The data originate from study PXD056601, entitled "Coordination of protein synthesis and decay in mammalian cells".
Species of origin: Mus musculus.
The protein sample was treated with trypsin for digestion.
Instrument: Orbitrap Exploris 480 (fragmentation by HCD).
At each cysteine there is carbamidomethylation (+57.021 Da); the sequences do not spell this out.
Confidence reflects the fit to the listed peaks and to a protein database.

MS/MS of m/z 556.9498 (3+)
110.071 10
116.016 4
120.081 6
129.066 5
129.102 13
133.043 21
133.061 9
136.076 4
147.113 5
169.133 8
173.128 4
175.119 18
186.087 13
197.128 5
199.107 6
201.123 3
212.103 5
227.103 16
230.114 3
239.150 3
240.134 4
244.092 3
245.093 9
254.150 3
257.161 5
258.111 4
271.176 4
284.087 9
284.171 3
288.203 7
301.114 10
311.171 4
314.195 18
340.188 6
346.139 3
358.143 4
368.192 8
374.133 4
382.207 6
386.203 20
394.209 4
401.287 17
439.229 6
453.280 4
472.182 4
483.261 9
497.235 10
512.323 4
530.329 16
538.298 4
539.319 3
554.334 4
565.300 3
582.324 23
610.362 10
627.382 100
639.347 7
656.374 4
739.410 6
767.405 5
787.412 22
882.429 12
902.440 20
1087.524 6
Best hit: KQEPVGQDCPELLR
Estimated confidence: 99%
Mods: only the fixed ones | Backbone bonds with an ion: 11 of 13 | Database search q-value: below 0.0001 | From protein: Mixed lineage kinase domain-like protein (Mlkl, Q9D2Y4) | Residues: 416-429 | Taxon: Mus musculus | Measured neutral mass: 1667.828 Da
Assignments: 627.382: y5 | 582.324: b5 | 787.412: y6 | 133.043: imm(C(cam)) | 902.440: y7 | 386.203: b3 | 175.119: y1 | 314.195: y5²⁺ | 401.287: y3 | 227.103: int(EP) | 530.329: y4 | 186.087: int(GQ) | 882.429: b8 | 497.235: int(PVGQD) | 301.114: int(GQD) | 368.192: b3-H2O | 169.133: int(PV-CO) | 639.347: b6 | 288.203: y2 | 340.188: int(PEL) | 739.410: a7 | 120.081: b2-H2O²⁺ | 199.107: int(EP-CO) | 1087.524: y9 | 382.207: int(PVGQ) | 197.128: int(PV) | 257.161: b2 | 767.405: b7 | 271.176: y2-NH3 | 240.134: b2-NH3 | 394.209: y6²⁺ | 512.323: y4-H2O | 311.171: b6-H2O²⁺ | 258.111: int(QE) | 254.150: int(PVG) | 230.114: int(QE-CO) | 239.150: b2-H2O | 244.092: int(QD) | 565.300: b5-NH3